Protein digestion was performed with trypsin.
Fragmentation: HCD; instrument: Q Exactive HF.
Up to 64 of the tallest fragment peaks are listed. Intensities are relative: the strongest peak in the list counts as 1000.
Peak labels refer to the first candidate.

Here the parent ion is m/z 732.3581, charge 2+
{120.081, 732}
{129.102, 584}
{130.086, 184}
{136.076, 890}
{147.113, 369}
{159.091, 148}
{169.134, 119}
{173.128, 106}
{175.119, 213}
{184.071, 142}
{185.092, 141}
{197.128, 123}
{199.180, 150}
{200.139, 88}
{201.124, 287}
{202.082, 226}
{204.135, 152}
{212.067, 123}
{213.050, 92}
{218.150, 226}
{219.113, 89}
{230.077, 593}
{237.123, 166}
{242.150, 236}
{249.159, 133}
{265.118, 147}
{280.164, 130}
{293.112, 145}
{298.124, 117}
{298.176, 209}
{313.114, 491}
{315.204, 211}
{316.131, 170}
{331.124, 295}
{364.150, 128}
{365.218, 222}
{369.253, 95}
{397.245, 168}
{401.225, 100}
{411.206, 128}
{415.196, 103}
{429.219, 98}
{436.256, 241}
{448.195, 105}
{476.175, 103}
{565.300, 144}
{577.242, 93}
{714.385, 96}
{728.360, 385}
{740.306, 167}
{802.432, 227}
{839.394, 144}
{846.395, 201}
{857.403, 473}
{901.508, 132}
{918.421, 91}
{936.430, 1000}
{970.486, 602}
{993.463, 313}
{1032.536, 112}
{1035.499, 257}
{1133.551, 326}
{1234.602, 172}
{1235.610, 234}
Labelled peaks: {"147.113": "y1 +K", "204.135": "y2 +G", "448.195": "y4 +ED", "577.242": "y5 +E", "740.306": "y6 +Y", "839.394": "y7 +V", "936.430": "y8 +P", "1035.499": "y9 +V", "1235.610": "y11 +SI", "316.131": "b3 +MPS", "429.219": "b4 +I", "129.102": "y1-H2O", "130.086": "y1-NH3", "918.421": "y8-H2O", "298.124": "b3-H2O", "411.206": "b4-H2O", "280.164": "PSI-H2O internal", "298.176": "PSI internal", "397.245": "PSIV internal", "136.076": "imm Y"}
Proposed peptide: MPSIVPVYEEDGK
Confidence in the match: near certain
Mods: none
Formula: C65H102N14O22S
Explained intensity: 36%
Backbone bonds with an ion: 10 of 12
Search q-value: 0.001